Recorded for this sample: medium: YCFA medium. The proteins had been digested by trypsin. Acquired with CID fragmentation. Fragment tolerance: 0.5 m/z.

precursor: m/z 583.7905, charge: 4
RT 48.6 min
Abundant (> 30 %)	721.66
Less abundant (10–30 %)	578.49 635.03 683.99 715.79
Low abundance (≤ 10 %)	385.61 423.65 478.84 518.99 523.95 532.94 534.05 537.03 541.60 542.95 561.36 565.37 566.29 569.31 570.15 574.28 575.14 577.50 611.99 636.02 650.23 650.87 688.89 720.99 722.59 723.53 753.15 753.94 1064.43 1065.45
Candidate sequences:
- AVLTDVDHNVIAQGGHTWENR (strong)
PTMs: none
Chemical formula: C100H154N32O33
Precursor error: -1.2 ppm
Matched intensity: 76%
Bonds covered: 6 of 20
Protein match: Sugar (Pentulose or hexulose) kinase (SAMN02745229_00879, A0A1M5V5E9)
Position in protein: 24-44
Species: Butyrivibrio fibrisolvens
Neutral mass: 2331.133 Da
Stretches of unproven order: A1-V2, D5-V10, Q13-R21
Peak labels:
y11³⁺: 423.65
b10²⁺: 532.94
y9²⁺: 542.95
y10²⁺: 578.49
y11²⁺: 635.03
y17³⁺: 650.23
y18³⁺: 683.99
y19-H2O³⁺ or y19-NH3³⁺: 715.79
y19³⁺: 721.66